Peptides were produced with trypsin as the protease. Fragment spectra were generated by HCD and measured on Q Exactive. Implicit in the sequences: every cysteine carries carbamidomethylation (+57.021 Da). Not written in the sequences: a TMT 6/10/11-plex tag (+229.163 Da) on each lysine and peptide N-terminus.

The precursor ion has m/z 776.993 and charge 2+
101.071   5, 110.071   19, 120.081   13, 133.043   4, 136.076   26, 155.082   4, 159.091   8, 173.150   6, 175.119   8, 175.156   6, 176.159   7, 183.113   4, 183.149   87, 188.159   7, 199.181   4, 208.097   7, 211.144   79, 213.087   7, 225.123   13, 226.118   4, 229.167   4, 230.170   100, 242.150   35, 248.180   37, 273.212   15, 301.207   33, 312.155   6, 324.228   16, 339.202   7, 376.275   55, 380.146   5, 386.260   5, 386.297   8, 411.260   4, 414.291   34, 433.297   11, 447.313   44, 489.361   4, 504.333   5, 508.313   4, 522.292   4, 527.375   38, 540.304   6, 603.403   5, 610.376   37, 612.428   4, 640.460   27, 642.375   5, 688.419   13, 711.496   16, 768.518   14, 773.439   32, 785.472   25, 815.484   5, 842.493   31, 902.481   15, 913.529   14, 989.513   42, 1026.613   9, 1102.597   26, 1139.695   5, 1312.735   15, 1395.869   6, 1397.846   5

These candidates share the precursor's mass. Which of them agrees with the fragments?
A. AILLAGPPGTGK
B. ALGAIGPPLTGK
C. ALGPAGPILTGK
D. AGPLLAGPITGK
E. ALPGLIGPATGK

AILLAGPPGTGK, choice A.

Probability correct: 99%
Labelled peaks:
  376.275 y_1
  433.297 y_2
  688.419 y_5
  785.472 y_6
  842.493 y_7
  913.529 y_8
  1026.613 y_9
  1139.695 y_10
  301.207 b_1
  414.291 b_2
  527.375 b_3
  640.460 b_4
  711.496 b_5
  768.518 b_6
  273.212 a_1
  386.297 a_2
  226.118 int AGP
  242.150 int LAG
  339.202 int LAGP
  230.170 cleaved tag